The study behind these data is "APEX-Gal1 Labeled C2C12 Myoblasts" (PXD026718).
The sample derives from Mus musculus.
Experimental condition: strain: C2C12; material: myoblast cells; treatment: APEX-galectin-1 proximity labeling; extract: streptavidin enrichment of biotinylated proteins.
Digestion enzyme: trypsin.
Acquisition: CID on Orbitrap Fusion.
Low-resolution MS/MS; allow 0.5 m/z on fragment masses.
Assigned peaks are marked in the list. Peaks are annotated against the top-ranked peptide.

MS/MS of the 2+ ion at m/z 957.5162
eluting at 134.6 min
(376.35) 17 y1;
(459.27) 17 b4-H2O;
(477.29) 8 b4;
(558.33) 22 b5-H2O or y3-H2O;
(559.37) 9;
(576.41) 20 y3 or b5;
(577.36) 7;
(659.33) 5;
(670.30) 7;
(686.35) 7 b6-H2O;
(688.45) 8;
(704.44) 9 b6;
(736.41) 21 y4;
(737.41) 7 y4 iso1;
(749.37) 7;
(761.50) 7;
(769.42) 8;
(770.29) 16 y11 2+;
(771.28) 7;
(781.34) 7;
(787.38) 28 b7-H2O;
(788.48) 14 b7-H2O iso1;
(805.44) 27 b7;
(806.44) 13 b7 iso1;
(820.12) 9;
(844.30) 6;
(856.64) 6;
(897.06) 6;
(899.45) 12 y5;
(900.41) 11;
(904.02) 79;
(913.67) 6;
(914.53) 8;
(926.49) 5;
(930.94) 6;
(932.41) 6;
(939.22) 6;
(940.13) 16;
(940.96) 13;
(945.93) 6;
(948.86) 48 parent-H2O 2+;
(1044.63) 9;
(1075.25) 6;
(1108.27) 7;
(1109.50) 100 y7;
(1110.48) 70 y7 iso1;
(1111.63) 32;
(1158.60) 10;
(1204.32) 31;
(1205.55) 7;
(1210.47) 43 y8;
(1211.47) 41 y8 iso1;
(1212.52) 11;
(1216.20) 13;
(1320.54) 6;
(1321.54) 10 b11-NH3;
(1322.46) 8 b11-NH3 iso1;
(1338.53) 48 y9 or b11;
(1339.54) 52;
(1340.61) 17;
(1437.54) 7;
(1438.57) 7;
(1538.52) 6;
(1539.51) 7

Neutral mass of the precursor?
1913.018 Da, found by subtracting 1.00728 from the m/z and multiplying the difference by 2.

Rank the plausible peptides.
FEVTVQTPLYC(cam)SLK(tmt)
Certainty: 0.99

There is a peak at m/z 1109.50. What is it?
At m/z 1109.50 the ion is y7, which denotes the last 7 residues (PLYCSLK), charge 1+.

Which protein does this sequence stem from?
CD109 antigen (Cd109, Q8R422), residues 228 to 241.